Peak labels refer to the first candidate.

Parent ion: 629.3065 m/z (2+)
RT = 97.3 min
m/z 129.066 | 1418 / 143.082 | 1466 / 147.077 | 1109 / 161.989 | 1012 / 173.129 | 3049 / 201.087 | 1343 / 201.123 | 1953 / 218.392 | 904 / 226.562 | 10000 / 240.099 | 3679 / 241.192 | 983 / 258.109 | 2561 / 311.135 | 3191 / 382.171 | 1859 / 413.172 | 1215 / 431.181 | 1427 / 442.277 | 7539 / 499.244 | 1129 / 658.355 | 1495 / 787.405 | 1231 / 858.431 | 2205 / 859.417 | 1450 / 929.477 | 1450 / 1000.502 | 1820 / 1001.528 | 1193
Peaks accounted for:
- 143.08: int AA
- 201.09: int AE
- 240.10: b2-H2O
- 258.11: b2
- 311.14: b3-H2O
- 382.17: b4-H2O
- 442.28: y4
- 658.36: y6
- 787.41: y7
- 858.43: y8
- 929.48: y9
- 1000.50: y10
Match: EQAAAETDPAVR (high, 99%)
Modified residues: none
Elemental formula: C51H84N16O21
Theoretical neutral mass: 1256.5997 Da
Error: -1.0 ppm
Share of listed intensity explained: 53%

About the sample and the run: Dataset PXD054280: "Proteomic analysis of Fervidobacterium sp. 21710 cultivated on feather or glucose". The study asks which enzymes the thermophilic anaerobic bacterium Fervidobacterium sp. 21710 uses to degrade chicken feather keratin. Cells were grown with feather or glucose as sole carbon source, and both the cellular proteome and the exoproteome were analysed by label-free shotgun proteomics and compared between feather and glucose cultures. Proteins extracted by bead-beating, short SDS-PAGE migration, single band excised, cysteines alkylated, trypsin digestion; peptides analysed on Orbitrap Exploris 480 in data-dependent mode; spectral counting. The sample: organism: Fervidobacterium sp; strain: DSM 21710; genome: CP126500. Cleavage enzyme: trypsin. The mass spectrometer used for acquisition was Orbitrap Exploris 480.